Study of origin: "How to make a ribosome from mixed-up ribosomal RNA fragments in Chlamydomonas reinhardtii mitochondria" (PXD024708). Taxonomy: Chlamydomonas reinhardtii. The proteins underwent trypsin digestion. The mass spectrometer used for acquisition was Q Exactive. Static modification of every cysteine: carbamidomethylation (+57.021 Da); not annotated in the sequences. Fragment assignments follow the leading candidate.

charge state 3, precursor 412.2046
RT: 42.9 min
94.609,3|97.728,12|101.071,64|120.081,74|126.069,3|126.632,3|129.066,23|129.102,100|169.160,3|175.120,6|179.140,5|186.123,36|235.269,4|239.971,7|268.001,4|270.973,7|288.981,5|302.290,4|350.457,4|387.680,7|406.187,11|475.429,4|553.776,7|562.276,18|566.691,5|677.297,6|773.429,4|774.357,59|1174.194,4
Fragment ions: y1 (175.12) | y3 (406.19) | y5 (562.28) | y6 (677.30) | y7 (774.36) | y7++ (387.68) | y10++ (553.78) | b2 (129.07) | a2 (101.07) | int GK (186.12) | immonium F (120.08)
Best candidate: GAFGKPN[Deamidated]GVCAR, probability 99%
Modifications: deamidation on N7
Precursor mass error: -0.4 ppm
Explained intensity: 63%
Backbone bonds with an ion: 6 of 11
Observed mass: 1233.592 Da